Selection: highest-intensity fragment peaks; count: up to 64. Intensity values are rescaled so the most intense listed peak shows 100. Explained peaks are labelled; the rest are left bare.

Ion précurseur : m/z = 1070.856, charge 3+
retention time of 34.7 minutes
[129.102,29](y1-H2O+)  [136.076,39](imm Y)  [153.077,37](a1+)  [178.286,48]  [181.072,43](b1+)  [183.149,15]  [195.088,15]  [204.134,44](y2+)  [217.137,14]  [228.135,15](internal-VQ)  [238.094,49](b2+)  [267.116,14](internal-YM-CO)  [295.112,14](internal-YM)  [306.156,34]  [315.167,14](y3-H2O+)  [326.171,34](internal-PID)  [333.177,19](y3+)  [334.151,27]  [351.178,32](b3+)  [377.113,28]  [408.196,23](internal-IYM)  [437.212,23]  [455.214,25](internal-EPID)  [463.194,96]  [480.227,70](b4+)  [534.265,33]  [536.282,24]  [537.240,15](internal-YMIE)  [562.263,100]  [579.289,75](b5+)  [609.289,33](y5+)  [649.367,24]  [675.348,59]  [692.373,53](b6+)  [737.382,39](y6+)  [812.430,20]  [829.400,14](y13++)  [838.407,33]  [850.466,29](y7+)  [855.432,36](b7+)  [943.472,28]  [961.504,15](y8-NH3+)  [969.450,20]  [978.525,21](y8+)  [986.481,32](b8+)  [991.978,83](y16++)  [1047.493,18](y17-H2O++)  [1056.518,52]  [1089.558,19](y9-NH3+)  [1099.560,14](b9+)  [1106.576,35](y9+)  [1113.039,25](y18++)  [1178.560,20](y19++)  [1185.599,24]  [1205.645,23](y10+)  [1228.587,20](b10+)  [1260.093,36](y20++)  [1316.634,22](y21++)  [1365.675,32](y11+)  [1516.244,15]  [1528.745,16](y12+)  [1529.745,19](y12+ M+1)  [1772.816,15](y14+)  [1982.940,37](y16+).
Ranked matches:
1. [+43.0058]-HGLEVIYMIEPIDEYC[+57.0215]VQQLKEFEGK 85%
2. other 15%
Mods: carbamylation on the N-terminus and carbamidomethylation on C16
Elemental formula: C144H220N34O45S2
Intensity explained: 64%
Order not shown by the fragments: P11-I12, E22-F23, G25-K26

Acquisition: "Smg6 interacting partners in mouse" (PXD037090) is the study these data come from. Sample from Mus musculus. The study asks how the NMD endonuclease SMG6 acts in male germ cells and whether it links to the chromatoid body and the piRNA pathway. Testis lysates from adult mice were immunoprecipitated with anti-SMG6, anti-SMG7 or rabbit IgG control, and the bound proteins were identified by mass spectrometry. Conditions of this sample: material: chromatoid body from testis; genotype: control (Smg6 floxed, Ngn3-Cre negative); extract: DDX4 immunoprecipitation (chromatoid body isolation). Proteins were subjected to digestion with trypsin. Mass spectrometer: LTQ Orbitrap Elite. Fragmentation method: HCD.